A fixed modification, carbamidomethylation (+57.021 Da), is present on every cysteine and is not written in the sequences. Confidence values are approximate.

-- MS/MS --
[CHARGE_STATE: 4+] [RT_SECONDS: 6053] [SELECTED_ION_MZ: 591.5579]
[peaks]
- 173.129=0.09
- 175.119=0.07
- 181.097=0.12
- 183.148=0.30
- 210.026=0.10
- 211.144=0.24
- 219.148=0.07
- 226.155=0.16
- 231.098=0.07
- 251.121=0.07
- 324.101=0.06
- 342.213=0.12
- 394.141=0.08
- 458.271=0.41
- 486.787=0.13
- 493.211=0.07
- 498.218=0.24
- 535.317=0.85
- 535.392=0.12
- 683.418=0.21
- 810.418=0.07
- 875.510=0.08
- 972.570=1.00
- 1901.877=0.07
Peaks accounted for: 175.119: y1 +R | 458.271: y4 +PVS | 683.418: y6 +PK | 342.213: y6++ | 324.101: b2 +YC
Top hit: YCTELKFLQPGEVDPKPVSR (0.60)
Precursor neutral mass: 2362.202 Da

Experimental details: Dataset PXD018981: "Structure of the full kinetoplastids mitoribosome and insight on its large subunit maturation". Organisms in this study: Leishmania tarentolae and Trypanosoma cruzi cruzi. Enzyme used for proteolysis: trypsin. Data were collected on Q Exactive.